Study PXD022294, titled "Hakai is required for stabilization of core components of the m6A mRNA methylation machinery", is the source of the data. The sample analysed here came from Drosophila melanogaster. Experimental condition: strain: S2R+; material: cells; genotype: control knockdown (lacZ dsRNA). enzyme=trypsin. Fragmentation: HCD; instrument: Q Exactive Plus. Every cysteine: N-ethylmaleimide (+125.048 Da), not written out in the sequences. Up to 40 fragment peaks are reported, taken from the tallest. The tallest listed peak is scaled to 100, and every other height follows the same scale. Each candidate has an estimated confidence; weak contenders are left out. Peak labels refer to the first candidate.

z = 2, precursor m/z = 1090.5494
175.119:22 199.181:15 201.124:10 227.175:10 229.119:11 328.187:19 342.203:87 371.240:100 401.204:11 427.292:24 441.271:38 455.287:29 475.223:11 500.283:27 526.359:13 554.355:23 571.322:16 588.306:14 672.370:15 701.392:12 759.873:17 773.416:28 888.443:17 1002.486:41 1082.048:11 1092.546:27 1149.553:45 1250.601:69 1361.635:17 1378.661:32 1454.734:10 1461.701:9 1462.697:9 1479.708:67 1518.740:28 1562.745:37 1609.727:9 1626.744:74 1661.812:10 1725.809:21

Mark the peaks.
  175.119 y1
  371.240 y3
  500.283 y4
  571.322 y5
  672.370 y6
  773.416 y7
  888.443 y8
  1002.486 y9
  1149.553 y10
  1250.601 y11
  1378.661 y12
  1479.708 y13
  1626.744 y14
  1725.809 y15
  227.175 b2
  342.203 b3
  455.287 b4
  554.355 b5
  701.392 b6
  1361.635 y12-NH3
  1461.701 y13-H2O
  1562.745 y14-CH4SO
  1609.727 y14-NH3
  1661.812 y15-CH4SO
  199.181 a2
  427.292 a4
  526.359 a5
  201.124 int. LD-CO
  229.119 int. LD
  328.187 int. DLV
  441.271 int. LDLV
  475.223 int. DLVM[+15.9949]
  1462.697 y13-H2O M+1

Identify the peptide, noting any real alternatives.
ILDLVM[+15.9949]TQTFNDTTAEPVR
Chance of being right: 0.99

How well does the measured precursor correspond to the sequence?
Theoretical m/z 1090.5488; mass error +0.5 ppm.

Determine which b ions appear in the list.
b2, b3, b4, b5 and b6.

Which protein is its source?
MMS19 nucleotide excision repair protein (Mms19, Q95U54), residues 545 to 563.